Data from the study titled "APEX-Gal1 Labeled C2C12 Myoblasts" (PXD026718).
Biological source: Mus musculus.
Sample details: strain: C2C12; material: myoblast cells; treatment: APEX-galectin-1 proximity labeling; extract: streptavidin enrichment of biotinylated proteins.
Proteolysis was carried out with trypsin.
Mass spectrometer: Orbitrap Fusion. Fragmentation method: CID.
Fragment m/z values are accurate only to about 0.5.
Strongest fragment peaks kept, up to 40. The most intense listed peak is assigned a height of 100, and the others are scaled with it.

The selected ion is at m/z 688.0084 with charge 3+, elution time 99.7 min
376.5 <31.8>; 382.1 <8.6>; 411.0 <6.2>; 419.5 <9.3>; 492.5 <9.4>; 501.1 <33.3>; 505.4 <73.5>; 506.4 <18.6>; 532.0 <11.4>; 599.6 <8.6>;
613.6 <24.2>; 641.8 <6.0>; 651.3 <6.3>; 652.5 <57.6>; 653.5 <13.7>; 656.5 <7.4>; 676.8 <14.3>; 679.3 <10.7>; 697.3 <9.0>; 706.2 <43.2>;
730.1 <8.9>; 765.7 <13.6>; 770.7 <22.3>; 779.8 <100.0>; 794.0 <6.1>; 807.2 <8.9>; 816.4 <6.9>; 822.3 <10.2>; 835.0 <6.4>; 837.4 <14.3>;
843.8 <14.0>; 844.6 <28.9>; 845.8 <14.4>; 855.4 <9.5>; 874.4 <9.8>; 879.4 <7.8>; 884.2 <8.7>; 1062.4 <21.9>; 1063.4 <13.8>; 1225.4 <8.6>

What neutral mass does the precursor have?
(m/z − 1.00728) × 3 = 2061.003 Da.

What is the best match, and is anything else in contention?
VTYHSPDYVYGQFEK[TMT6plex] (0.99)

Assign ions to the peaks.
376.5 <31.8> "y1"; 382.1 <8.6> "unknown"; 411.0 <6.2> "unknown"; 419.5 <9.3> "y5++"; 492.5 <9.4> "unknown"; 501.1 <33.3> "b4 or y6++"; 505.4 <73.5> "y2"; 506.4 <18.6> "y2 isotope"; 532.0 <11.4> "b9++"; 599.6 <8.6> "unknown";
613.6 <24.2> "b10++"; 641.8 <6.0> "b11++"; 651.3 <6.3> "unknown"; 652.5 <57.6> "y3"; 653.5 <13.7> "y3 isotope"; 656.5 <7.4> "unknown"; 676.8 <14.3> "unknown"; 679.3 <10.7> "unknown"; 697.3 <9.0> "unknown"; 706.2 <43.2> "b12++";
730.1 <8.9> "unknown"; 765.7 <13.6> "unknown"; 770.7 <22.3> "unknown"; 779.8 <100.0> "b13++"; 794.0 <6.1> "unknown"; 807.2 <8.9> "unknown"; 816.4 <6.9> "unknown"; 822.3 <10.2> "unknown"; 835.0 <6.4> "b14-H2O++"; 837.4 <14.3> "y5";
843.8 <14.0> "b14++"; 844.6 <28.9> "unknown"; 845.8 <14.4> "unknown"; 855.4 <9.5> "unknown"; 874.4 <9.8> "unknown"; 879.4 <7.8> "unknown"; 884.2 <8.7> "unknown"; 1062.4 <21.9> "b9"; 1063.4 <13.8> "b9 isotope"; 1225.4 <8.6> "b10"

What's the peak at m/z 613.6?
The m/z 613.6 peak is b10++, meaning the first 10 residues (VTYHSPDYVY), charge 2+.

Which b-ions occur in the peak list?
b9, b10, b11, b12, b13 and b14.

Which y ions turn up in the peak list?
y1, y2, y3 and y5.

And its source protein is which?
Envelope protein (A0A0A0U6W1), residues 423 to 437 (not unique: other genes encoding it, 1).